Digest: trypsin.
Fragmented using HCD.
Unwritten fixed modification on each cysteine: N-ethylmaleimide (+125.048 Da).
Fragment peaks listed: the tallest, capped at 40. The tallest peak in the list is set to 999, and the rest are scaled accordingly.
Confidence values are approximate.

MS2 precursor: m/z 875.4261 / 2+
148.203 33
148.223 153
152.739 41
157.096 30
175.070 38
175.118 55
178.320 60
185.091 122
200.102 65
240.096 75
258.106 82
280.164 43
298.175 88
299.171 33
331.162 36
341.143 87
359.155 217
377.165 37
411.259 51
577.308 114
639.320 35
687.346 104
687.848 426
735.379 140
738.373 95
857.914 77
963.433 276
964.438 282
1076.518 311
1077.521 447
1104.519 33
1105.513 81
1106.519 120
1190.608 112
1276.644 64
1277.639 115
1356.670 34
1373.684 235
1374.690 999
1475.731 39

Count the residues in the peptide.
16 residues.

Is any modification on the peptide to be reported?
No, none.

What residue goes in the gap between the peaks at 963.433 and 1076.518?
The step is 113.085; leucine or isoleucine (L/I) has residue mass 113.084 and matches it.

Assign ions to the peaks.
175.118,y1
577.308,y5
735.379,y7
963.433,y8
1076.518,y9
1276.644,y11
1373.684,y12
687.346,y12(2+)
175.070,b2
377.165,b4
1356.670,y12-NH3
258.106,b3-H2O
359.155,b4-H2O
280.164,int. PSI-H2O
298.175,int. PSI
411.259,int. PSIL
639.320,int. PSILC
964.438,y8 isotope

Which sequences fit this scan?
SSTTPSILCGTPYAAR
Assignment confidence: almost certain, 99%

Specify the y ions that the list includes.
y1, y5, y7, y8, y9, y11 and y12.